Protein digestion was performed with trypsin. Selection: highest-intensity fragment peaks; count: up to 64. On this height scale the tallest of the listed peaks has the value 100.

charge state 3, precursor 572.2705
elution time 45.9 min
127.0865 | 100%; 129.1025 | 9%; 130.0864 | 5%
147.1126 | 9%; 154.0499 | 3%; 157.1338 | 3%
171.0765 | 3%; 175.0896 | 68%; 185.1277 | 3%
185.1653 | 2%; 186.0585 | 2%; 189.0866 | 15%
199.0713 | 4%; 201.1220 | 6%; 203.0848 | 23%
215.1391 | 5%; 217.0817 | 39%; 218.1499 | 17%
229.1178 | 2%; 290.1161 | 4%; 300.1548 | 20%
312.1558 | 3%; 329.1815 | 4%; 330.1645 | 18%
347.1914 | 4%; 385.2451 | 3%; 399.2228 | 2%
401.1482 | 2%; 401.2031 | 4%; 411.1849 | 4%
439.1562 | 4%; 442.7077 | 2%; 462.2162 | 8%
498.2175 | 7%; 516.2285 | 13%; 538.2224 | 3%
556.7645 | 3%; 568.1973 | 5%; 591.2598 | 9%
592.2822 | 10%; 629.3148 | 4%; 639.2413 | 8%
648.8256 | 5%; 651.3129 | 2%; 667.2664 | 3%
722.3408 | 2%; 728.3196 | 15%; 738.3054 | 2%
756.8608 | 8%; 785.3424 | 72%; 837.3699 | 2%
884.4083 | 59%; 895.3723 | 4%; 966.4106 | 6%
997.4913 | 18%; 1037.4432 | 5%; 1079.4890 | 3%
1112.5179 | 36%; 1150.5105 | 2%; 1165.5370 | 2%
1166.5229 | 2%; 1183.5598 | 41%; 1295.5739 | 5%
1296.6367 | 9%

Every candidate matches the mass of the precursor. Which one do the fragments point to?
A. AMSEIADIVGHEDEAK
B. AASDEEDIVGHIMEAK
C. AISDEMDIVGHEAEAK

A

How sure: 0.99
Assignments: 785.34 y7 | 175.09 a2 | 884.41 y8 | 1183.56 y11 | 217.08 SE internal | 1112.52 y10 | 203.08 b2 | 300.15 IAD internal | 997.49 y9 | 330.16 y3-NH3 | 218.15 y2 | 728.32 y6 | 189.09 SE-CO internal | 592.28 y11++ | 591.26 y5 | 1296.64 y12 | 147.11 y1 | 129.10 y1-H2O | 756.86 y14++ | 462.22 y4 | 201.12 y2-NH3 | 648.83 y12++ | 130.09 y1-NH3 | 329.18 y3-H2O | 439.16 GHED internal | 401.20 SEIA internal | 347.19 y3 | 199.07 SE-H2O internal | 290.12 b3 | 556.76 y10++ | 185.13 IA internal | 157.13 IA-CO internal | 1165.54 y11-H2O | 442.71 y8++ | 229.12 DI internal | 401.15 b4-H2O | 399.22 ADIV internal | 1166.52 y11-NH3